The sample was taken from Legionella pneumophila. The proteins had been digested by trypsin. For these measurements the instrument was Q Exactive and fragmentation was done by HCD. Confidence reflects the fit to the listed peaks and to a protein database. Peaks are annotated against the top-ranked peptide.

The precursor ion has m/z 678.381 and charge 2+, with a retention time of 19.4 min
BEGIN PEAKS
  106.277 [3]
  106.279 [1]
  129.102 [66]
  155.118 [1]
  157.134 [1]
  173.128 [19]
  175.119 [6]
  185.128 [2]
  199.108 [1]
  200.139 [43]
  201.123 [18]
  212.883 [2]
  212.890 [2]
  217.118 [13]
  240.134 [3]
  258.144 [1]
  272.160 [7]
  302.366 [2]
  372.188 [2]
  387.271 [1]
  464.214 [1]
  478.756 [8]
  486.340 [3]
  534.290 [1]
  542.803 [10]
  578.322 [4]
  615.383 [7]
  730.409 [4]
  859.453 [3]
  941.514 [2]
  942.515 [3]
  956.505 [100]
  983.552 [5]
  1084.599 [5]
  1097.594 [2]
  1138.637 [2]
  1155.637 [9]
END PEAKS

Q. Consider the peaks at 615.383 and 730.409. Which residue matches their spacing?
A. The residue matching the gap of 115.026 is aspartate (D), residue mass 115.027.

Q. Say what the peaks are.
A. 175.119: y1 +R; 387.271: y3 +LV; 486.340: y4 +V; 615.383: y5 +E; 730.409: y6 +D; 859.453: y7 +E; 956.505: y8 +P; 478.756: y8++; 1084.599: y9 +K; 542.803: y9++; 1155.637: y10 +A; 578.322: y10++; 201.123: b2 +SI; 272.160: b3 +A; 534.290: y9-NH3++; 173.128: a2; 157.134: internal IA-CO; 185.128: internal IA; 200.139: internal AK

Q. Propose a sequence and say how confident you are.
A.
- SIAKPEDEVLVR (confidence 0.99)

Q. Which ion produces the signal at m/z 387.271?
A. The signal at m/z 387.271 is annotated y3: the last 3 residues (LVR), charge 1+.

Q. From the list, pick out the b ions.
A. b2 and b3.

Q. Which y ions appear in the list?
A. y1, y3, y4, y5, y6, y7, y8, y9 and y10.

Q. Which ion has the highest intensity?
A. The annotation at m/z 956.505 is y8, which stands for the last 8 residues (PEDEVLVR), charge 1+.